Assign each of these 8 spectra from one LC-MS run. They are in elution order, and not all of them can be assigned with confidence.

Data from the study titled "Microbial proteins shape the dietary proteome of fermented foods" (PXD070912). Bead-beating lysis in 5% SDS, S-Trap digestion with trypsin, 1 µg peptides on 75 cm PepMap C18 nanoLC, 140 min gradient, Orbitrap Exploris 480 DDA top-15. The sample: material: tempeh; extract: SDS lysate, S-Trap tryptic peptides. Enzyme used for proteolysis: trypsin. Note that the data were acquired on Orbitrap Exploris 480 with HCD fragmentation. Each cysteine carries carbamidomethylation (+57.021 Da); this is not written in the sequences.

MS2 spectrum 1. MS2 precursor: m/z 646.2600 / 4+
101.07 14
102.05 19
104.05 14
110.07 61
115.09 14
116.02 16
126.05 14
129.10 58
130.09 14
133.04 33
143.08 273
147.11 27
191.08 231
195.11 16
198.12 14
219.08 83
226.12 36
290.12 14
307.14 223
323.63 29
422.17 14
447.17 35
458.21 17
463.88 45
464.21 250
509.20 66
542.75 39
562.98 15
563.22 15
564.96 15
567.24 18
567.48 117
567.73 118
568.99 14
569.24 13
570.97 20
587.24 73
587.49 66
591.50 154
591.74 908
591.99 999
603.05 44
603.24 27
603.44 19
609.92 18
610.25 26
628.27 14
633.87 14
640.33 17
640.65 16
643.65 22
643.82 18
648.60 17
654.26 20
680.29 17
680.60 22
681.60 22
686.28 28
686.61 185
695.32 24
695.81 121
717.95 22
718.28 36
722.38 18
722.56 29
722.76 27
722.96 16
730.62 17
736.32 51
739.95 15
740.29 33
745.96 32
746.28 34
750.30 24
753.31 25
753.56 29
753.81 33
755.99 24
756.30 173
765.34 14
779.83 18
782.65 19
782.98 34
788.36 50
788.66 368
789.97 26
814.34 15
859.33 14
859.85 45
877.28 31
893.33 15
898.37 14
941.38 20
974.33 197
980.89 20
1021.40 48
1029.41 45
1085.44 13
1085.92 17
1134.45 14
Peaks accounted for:
- y1 +K, 147.11
- y2 +C, 307.14
- y3 +D, 422.17
- y4 +S, 509.20
- y5^2+ +H, 323.63
- y7 +SC, 893.33
- y7^2+, 447.17
- y11^2+, 695.81
- y11^3+, 464.21
- y15^2+, 941.38
- y16^2+ +C, 1021.40
- y18^3+ +PQ, 756.30
- y18^4+, 567.48
- y19^3+ +P, 788.66
- y19^4+, 591.74
- b2 +SM, 219.08
- y1-H2O, 129.10
- y1-NH3, 130.09
- y2-NH3, 290.12
- a2, 191.08
- Imm-Q, 101.07
- Imm-E, 102.05
- Imm-M, 104.05
- Imm-H, 110.07
- Imm-C(cam), 133.04
- y18^4+ M+1, 567.73
- y19^4+ M+1, 591.99
Putative peptide: SMPPQCSCEDIRLN[Deamidated]SCHSDCK
Est. probability: 0.90
Explained intensity: 62%

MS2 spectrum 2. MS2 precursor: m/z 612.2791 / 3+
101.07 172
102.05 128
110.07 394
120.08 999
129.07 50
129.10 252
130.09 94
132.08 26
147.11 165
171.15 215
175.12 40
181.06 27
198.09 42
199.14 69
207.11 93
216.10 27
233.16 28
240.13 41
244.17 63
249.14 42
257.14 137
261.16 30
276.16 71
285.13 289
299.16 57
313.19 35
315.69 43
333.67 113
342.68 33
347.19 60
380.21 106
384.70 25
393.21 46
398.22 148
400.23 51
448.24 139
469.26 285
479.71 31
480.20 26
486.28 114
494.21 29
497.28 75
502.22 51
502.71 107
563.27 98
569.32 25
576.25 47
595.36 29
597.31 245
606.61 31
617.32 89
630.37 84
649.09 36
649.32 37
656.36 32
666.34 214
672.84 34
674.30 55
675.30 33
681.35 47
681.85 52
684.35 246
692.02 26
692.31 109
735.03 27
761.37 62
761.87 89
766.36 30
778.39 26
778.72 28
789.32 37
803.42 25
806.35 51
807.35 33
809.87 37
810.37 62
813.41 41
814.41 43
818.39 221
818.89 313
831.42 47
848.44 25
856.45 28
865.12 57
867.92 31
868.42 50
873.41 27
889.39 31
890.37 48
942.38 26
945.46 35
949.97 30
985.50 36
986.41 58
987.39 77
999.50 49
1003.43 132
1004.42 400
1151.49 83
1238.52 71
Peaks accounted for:
- y1 +K, 147.11
- y2 +E, 276.16
- y3 +A, 347.19
- y4 +T, 448.24
- y5 +D, 563.27
- y6 +E, 692.31
- y7 +N, 806.35
- y9 +N[Ammonia-loss]T, 1004.42
- y9^2+, 502.71
- y10 +F, 1151.49
- y10^2+, 576.25
- y11 +S, 1238.52
- b2 +HF, 285.13
- b3 +L, 398.22
- b4 +A, 469.26
- b5 +Q, 597.31
- b5^2+, 299.16
- b6 +S, 684.35
- b6^2+, 342.68
- b7 +F, 831.42
- y1-H2O, 129.10
- y1-NH3, 130.09
- y6-H2O, 674.30
- y7-NH3, 789.32
- y8-H2O, 889.39
- y8-NH3, 890.37
- y9-H2O, 986.41
- y9-NH3, 987.39
- b3-H2O, 380.21
- b6-H2O, 666.34
- b6-H2O^2+, 333.67
- b7-H2O, 813.41
- a2, 257.14
- a5, 569.32
- a7, 803.42
- int QS-H2O, 198.09
- int QS, 216.10
- int FL-CO, 233.16
- int FL, 261.16
- int LAQ, 313.19
- Imm-Q, 101.07
- Imm-E, 102.05
- Imm-H, 110.07
- Imm-F, 120.08
Putative peptide: HFLAQSFN[Ammonia-loss]TNEDTAEK
Est. probability: 0.45
Runners-up: HFLAQSFNTN[Ammonia-loss]EDTAEK [0.20]; none of these [0.35]

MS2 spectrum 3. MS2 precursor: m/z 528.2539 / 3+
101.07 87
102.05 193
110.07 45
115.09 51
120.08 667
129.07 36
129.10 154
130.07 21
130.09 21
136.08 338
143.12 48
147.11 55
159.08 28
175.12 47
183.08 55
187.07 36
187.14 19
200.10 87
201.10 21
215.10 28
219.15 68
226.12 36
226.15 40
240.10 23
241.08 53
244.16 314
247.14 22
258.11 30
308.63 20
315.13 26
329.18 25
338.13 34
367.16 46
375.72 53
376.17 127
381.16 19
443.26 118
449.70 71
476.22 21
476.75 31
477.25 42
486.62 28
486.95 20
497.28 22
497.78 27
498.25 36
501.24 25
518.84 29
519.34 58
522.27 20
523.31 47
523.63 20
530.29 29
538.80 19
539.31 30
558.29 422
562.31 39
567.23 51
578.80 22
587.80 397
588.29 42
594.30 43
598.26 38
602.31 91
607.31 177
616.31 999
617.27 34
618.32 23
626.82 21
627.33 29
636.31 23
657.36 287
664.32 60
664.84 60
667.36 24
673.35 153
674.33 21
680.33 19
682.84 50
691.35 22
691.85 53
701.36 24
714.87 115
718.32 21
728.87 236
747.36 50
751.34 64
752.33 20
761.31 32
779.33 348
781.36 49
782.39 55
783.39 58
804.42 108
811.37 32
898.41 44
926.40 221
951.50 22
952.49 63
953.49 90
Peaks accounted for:
- y1 +K, 147.11
- y2 +P, 244.16
- y4 +AQ, 443.26
- y5 +D, 558.29
- y6 +V, 657.36
- y6^2+, 329.18
- y7 +F, 804.42
- b5^2+, 308.63
- b6 +Y, 779.33
- b7 +F, 926.40
- y1-H2O, 129.10
- y1-NH3, 130.09
- y2-H2O, 226.15
- b5-H2O, 598.26
- b6-H2O^2+, 381.16
- a6, 751.34
- a7, 898.41
- int DAQ, 315.13
- int QRES, 501.24
- Imm-Q, 101.07
- Imm-E, 102.05
- Imm-F, 120.08
- Imm-Y, 136.08
Putative peptide: N[Deamidated]QRESYFVDAQPK
Est. probability: 0.90
Runners-up: NQ[Deamidated]RESYFVDAQPK [0.05]
Explained intensity: 43%

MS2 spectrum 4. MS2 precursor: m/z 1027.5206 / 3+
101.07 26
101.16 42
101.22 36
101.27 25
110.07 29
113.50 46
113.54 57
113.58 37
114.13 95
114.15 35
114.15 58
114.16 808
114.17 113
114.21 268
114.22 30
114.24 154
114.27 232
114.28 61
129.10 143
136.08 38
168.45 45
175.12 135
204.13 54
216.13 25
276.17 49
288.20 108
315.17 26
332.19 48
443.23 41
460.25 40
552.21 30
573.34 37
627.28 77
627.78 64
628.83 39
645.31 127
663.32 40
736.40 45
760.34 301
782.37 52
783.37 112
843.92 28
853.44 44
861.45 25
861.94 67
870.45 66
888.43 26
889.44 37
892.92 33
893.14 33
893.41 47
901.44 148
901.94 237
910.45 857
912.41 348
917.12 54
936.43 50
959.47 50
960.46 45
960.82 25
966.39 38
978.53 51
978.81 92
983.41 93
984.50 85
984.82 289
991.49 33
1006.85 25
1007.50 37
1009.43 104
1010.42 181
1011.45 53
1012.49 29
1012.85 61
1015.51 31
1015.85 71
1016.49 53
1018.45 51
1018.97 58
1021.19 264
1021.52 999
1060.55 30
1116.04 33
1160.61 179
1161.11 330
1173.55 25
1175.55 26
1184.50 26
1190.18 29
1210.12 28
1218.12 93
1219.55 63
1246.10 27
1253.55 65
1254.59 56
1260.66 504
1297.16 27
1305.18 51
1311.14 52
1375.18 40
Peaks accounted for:
- y2 +GK, 204.13
- y3 +Q, 332.19
- y4 +Q, 460.25
- y5 +I, 573.34
- y6 +Y, 736.40
- y8 +EI, 978.53
- y11 +GPQ, 1260.66
- b5, 645.31
- b6 +N[Deamidated], 760.34
- b10^2+, 628.83
- y1-H2O, 129.10
- y3-NH3, 315.17
- y4-NH3, 443.23
- b14-H2O^2+, 843.92
- b15-NH3^2+, 901.44
- prec-NH3^3+, 1021.19
- Imm-Q, 101.07
- Imm-Y, 136.08
- b15-NH3^2+ M+1, 901.94
- prec-NH3^3+ M+1, 1021.52
Putative peptide: CTLNRN[Deamidated]ALRRPSYTNGPQEIYIQQGK via the M+2 peak
Est. probability: 0.50
Runners-up: CTLNRNALRRPSYTN[Deamidated]GPQEIYIQQGK via the M+2 peak [0.40]; none of these [0.10]

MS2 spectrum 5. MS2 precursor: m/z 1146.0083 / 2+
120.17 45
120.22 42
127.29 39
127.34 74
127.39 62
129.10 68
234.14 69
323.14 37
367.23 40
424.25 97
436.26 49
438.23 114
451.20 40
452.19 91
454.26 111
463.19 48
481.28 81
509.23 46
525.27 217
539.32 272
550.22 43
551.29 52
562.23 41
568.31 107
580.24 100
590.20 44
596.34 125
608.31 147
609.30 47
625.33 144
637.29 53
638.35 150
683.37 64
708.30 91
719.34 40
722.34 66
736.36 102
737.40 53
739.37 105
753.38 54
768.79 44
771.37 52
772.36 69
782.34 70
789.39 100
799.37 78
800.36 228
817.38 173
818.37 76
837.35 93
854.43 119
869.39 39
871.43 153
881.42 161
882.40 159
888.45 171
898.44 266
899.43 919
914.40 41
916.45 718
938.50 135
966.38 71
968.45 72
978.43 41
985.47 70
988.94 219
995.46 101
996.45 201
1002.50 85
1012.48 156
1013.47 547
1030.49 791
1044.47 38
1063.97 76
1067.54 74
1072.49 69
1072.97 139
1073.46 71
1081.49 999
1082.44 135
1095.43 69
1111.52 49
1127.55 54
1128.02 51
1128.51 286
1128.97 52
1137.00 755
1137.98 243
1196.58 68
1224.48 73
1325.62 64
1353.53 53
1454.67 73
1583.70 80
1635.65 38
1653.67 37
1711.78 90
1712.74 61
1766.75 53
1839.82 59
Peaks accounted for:
- y2 +SK, 234.14
- y4 +GF, 438.23
- y5 +S, 525.27
- y6 +L, 638.35
- y10, 938.50
- y11 +E, 1067.54
- y12 +E, 1196.58
- y13 +E, 1325.62
- y14 +E, 1454.67
- y15 +E, 1583.70
- y16 +Q, 1711.78
- y17 +Q, 1839.82
- y18^2+ +H, 988.94
- y20^2+ +GQ, 1081.49
- b4, 452.19
- b5 +Q, 580.24
- b6 +Q, 708.30
- b7 +E, 837.35
- b8 +E, 966.38
- b9 +E, 1095.43
- b10 +E, 1224.48
- b11 +E, 1353.53
- b15, 1653.67
- b16 +L, 1766.75
- y1-H2O, 129.10
- y19-NH3^2+, 1044.47
- y20-H2O^2+, 1072.49
- b5-H2O, 562.23
- b14-H2O^2+, 768.79
- b15-H2O, 1635.65
- prec-H2O^2+, 1137.00
- int GQH, 323.14
- int GQHQ, 451.20
Putative peptide: Q[Deamidated]GQHQQEEEEEGGSVLSGFSK
Est. probability: 0.90
Runners-up: QGQ[Deamidated]HQQEEEEEGGSVLSGFSK [0.10]
Explained intensity: 32%

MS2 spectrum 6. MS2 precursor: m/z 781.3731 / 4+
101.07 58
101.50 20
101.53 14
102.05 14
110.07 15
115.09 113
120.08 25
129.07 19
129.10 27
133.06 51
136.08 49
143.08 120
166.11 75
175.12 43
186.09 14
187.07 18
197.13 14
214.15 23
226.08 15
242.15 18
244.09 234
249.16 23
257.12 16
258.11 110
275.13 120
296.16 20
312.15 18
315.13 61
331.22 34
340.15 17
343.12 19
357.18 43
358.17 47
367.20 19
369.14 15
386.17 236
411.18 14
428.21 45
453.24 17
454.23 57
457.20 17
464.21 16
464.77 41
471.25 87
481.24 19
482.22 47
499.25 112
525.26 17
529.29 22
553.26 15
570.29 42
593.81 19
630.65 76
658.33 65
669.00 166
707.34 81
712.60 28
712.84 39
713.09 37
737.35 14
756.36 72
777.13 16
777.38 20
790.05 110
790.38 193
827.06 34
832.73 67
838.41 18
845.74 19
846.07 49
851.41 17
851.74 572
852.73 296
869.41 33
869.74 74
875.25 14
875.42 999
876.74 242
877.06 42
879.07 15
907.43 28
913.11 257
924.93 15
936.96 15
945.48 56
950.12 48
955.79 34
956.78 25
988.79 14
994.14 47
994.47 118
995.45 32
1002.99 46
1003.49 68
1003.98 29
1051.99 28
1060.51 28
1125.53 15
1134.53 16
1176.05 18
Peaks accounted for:
- y1 +R, 175.12
- y2 +R, 331.22
- y2^2+, 166.11
- y8^2+, 464.77
- y9^2+ +E, 529.29
- y10^2+ +E, 593.81
- y11^2+ +E, 658.33
- y16^2+, 945.48
- y16^3+, 630.65
- y17^2+ +D, 1002.99
- y17^3+, 669.00
- y18^2+ +N[Deamidated], 1060.51
- y18^3+, 707.34
- y19^3+ +F, 756.36
- y20^3+ +T, 790.05
- y21^3+ +Q, 832.73
- y22^3+ +G, 851.74
- y23^3+ +A, 875.42
- y24^3+ +I, 913.11
- y25^3+ +Q, 955.79
- y26^3+ +D, 994.14
- b2 +AA, 143.08
- b3 +D, 258.11
- b4 +Q, 386.17
- b5 +I, 499.25
- b6 +A, 570.29
- b10, 1003.49
- y16-NH3^2+, 936.96
- y17-NH3^2+, 994.47
- y18-NH3^2+, 1051.99
- y19-NH3^2+, 1125.53
- y20-NH3^2+, 1176.05
- b4-NH3, 369.14
- b5-H2O, 481.24
- b5-NH3, 482.22
- b6-NH3, 553.26
- b8-H2O, 737.35
- b9-H2O, 838.41
- a2, 115.09
- a4, 358.17
- a5, 471.25
- prec-NH3^4+, 777.13
- int AG, 129.07
- int GQ, 186.09
- int AD, 187.07
- int QI-CO, 214.15
- int QI, 242.15
- int DQ, 244.09
- int AGQ, 257.12
- int ADQ, 315.13
- int DQI, 357.18
- int ADQI, 428.21
- Imm-Q, 101.07
- Imm-E, 102.05
- Imm-F, 120.08
- prec-NH3^4+ M+1, 777.38
- y20^3+ M+1, 790.38
Putative peptide: AADQIAGQTFN[Deamidated]DVGRFDEEEGVVNVERR
Est. probability: 0.95
Explained intensity: 74%

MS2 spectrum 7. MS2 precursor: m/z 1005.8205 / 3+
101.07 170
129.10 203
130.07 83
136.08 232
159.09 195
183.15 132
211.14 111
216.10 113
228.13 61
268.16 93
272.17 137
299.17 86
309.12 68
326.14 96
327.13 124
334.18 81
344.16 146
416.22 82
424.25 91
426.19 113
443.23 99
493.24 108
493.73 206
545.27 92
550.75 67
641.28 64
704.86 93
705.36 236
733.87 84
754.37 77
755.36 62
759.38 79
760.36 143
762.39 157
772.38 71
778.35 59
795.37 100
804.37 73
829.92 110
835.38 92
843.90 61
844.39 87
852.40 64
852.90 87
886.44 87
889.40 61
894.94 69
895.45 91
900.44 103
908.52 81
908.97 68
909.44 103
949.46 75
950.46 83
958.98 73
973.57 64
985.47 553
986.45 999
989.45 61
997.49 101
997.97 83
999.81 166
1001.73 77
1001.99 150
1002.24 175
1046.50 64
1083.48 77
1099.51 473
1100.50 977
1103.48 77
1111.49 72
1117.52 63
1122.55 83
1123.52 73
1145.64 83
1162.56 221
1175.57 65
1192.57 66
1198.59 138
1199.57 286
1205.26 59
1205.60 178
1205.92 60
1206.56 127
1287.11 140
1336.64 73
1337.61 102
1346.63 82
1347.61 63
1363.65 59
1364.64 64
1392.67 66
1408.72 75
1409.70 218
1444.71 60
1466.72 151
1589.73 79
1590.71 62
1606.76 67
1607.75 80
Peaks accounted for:
- y2 +PR, 272.17
- y4 +GS, 416.22
- y5 +Q[Deamidated], 545.27
- y7 +SQ, 760.36
- y8 +E, 889.40
- y9 +P, 986.45
- y9^2+, 493.73
- y10 +N, 1100.50
- y10^2+, 550.75
- y11 +V, 1199.57
- y13 +PL, 1409.70
- y13^2+, 705.36
- y14 +G, 1466.72
- y14^2+, 733.87
- y20^2+, 1122.55
- y23^2+ +SEL, 1287.11
- y24^2+ +V, 1336.64
- b2 +QS, 216.10
- b3 +Q, 344.16
- b4 +V, 443.23
- b7 +SEL, 772.38
- b10 +KYE, 1192.57
- b12 +GN, 1363.65
- b14 +WG, 1606.76
- b15^2+ +P, 852.40
- y10-NH3, 1083.48
- y13-NH3, 1392.67
- b3-H2O, 326.14
- b3-NH3, 327.13
- b4-NH3, 426.19
- b6-H2O, 641.28
- b7-H2O, 754.37
- b7-NH3, 755.36
- b9-NH3, 1046.50
- b10-NH3, 1175.57
- b12-NH3, 1346.63
- b14-NH3, 1589.73
- b14-NH3^2+, 795.37
- b15-NH3^2+, 843.90
- b16-NH3^2+, 900.44
- a1, 101.07
- prec-H2O^3+, 999.81
- int PL-CO, 183.15
- int PL, 211.14
- int QV, 228.13
- int GPL, 268.16
- int PLVN, 424.25
- Imm-Y, 136.08
- Imm-W, 159.09
- b15^2+ M+1, 852.90
Putative peptide: QSQVSELKYEGNWGPLVNPESQQ[Deamidated]GSPR
Est. probability: 0.95
Explained intensity: 57%

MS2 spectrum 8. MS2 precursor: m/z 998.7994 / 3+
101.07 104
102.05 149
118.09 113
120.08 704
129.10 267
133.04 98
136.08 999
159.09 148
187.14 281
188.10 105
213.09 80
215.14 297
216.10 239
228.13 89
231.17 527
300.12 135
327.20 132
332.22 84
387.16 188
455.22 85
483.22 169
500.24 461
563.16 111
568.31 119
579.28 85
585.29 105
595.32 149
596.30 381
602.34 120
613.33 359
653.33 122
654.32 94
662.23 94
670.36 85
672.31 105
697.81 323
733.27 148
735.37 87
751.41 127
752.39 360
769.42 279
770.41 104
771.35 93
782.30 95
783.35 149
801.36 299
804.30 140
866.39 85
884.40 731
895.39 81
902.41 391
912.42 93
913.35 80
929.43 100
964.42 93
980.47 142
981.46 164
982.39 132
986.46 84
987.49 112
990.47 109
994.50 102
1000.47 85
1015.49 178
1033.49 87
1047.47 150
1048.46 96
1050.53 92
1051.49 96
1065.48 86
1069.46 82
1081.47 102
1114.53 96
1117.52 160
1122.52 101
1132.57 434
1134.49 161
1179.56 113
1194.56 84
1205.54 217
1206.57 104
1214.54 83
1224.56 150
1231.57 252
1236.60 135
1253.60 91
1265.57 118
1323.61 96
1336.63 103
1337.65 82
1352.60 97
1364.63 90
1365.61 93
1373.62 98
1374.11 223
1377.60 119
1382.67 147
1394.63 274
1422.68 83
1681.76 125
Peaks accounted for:
- y1 +V, 118.09
- y2 +L, 231.17
- y3 +T, 332.22
- y10, 1132.57
- y12 +SY, 1382.67
- y18^2+, 1033.49
- b2 +NT, 216.10
- b4 +GN, 387.16
- b5 +L, 500.24
- b6 +L, 613.33
- b7 +G, 670.36
- b8 +V, 769.42
- b10 +CG, 986.46
- b11 +M, 1117.52
- b12 +N, 1231.57
- b13 +Y, 1394.63
- b5-NH3, 483.22
- b6-H2O, 595.32
- b6-NH3, 596.30
- b7-NH3, 653.33
- b8-H2O, 751.41
- b8-NH3, 752.39
- b9-NH3, 912.42
- b12-NH3, 1214.54
- b13-NH3, 1377.60
- b16-H2O, 1681.76
- b25-H2O^2+, 1373.62
- b25-NH3^2+, 1374.11
- a2, 188.10
- int TL-CO, 187.14
- int TL, 215.14
- int NL, 228.13
- int PTK, 327.20
- Imm-E, 102.05
- Imm-F, 120.08
- Imm-C(cam), 133.04
- Imm-Y, 136.08
Putative peptide: NTGNLLGVCGMNYFASYPTKEESETLV
Est. probability: 0.99
Explained intensity: 51%